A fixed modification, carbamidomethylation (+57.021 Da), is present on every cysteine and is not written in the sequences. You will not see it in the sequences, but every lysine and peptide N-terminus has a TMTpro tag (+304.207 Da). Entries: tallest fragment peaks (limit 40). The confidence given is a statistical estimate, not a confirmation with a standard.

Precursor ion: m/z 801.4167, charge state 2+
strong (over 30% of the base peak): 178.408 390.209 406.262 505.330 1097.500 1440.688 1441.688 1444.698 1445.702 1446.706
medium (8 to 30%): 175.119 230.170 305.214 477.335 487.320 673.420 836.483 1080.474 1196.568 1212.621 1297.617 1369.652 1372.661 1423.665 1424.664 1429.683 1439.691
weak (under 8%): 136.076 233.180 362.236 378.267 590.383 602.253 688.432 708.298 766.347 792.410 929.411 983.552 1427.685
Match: TVPAYFNDSQR
How sure: 99%
PTMs: only the fixed ones; Molecular formula: C65[13C]7H109N17[15N]2O22; Neutral mass: 1600.819 Da; Order not shown by the fragments: P3-A4, N7-D8, S9-Q10
Explained peaks: 136.076 imm. Y, 175.119 y1, 305.214 cleaved tag, 378.267 a1, 390.209 y3, 406.262 b1, 477.335 a2, 487.320 b2-H2O, 505.330 b2, 602.253 y5-NH3, 673.420 b4, 708.298 PAYFND internal, 766.347 y6, 792.410 parent-H2O++, 836.483 b5, 929.411 y7, 983.552 b6, 1080.474 y9-NH3, 1097.500 y9, 1196.568 y10, 1212.621 b8

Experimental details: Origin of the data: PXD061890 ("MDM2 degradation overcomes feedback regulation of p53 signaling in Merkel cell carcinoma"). Derived from Homo sapiens. The protein sample was treated with trypsin for digestion. Note that the data were acquired on Orbitrap Fusion Lumos with HCD fragmentation.